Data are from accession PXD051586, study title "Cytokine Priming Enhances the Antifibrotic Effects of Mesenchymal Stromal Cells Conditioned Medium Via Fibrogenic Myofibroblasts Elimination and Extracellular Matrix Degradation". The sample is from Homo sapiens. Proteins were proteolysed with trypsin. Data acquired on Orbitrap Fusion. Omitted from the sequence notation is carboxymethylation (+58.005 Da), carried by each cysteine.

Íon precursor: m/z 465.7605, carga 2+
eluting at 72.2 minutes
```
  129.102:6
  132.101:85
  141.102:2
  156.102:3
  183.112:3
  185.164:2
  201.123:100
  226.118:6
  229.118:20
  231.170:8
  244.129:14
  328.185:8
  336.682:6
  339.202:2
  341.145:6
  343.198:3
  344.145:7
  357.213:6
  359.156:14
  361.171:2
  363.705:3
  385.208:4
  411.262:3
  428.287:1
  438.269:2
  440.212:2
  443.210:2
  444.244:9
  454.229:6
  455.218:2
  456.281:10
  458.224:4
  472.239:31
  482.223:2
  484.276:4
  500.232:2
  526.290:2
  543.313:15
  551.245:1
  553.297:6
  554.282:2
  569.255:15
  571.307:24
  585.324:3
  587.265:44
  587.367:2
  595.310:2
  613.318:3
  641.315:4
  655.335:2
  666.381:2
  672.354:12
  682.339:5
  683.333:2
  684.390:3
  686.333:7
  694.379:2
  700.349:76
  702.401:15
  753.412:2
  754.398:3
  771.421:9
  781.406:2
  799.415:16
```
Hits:
1. DIDKDLVI, probability 99%
Modifications: none | Calculated monoisotopic mass: 929.5070 Da | Mass error: -0.6 ppm | Backbone bonds with an ion: 6 of 7 | Neutral mass: 929.506 Da | Residues the ladder does not order: D1-I2
Ions assigned: 132.101: y1; 231.170: y2; 702.401: y6; 229.118: b2; 344.145: b3; 472.239: b4; 587.265: b5; 700.349: b6; 799.415: b7; 684.390: y6-H2O; 454.229: b4-H2O; 569.255: b5-H2O; 682.339: b6-H2O; 781.406: b7-H2O; 201.123: a2; 444.244: a4; 672.354: a6; 771.421: a7; 244.129: internal DK; 328.185: internal DLV; 357.213: internal IDK; 359.156: internal DKD; 456.281: internal KDLV